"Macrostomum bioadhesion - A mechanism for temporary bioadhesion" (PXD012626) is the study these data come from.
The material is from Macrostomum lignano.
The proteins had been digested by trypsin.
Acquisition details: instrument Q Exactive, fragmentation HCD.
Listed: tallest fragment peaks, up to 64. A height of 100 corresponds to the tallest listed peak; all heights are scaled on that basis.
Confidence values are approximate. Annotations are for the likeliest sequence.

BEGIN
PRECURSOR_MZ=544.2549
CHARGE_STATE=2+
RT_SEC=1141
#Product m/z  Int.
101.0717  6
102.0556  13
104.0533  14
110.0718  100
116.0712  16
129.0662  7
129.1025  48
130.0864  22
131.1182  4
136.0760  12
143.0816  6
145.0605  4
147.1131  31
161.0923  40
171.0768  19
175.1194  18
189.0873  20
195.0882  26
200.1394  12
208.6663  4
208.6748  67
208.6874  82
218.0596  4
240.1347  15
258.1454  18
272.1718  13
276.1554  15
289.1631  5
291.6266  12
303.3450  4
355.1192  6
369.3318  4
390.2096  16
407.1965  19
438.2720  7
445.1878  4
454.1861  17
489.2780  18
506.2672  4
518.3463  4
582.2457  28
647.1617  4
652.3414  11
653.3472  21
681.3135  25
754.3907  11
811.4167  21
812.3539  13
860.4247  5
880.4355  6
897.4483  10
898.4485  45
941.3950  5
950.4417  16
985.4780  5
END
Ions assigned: y1 +K = 147.11; y2 +E = 276.16; y3 +M = 407.20; y4 +V = 506.27; y8 = 950.44; b2 +HG = 195.09; b3 +C(cam) = 355.12; b4 +V = 454.19; b5 +Q = 582.25; b5^2 = 291.63; b6 +V = 681.31; b7 +M = 812.35; b8 +E = 941.40; y1-H2O = 129.10; y1-NH3 = 130.09; y2-H2O = 258.15; int GC(cam)VQ = 445.19; imm. Q = 101.07; imm. E = 102.06; imm. M = 104.05; imm. H = 110.07
Possible sequences: {"HGC(cam)VQVMEK": "high, 99%"}
Molecular formula: C44H74N14O14S2
Calculated mass: 1086.4950 Da
Precursor mass error: +0.2 ppm
Share of listed intensity explained: 45%
Cleavages seen: 8 of 8
Measured neutral mass: 1086.495 Da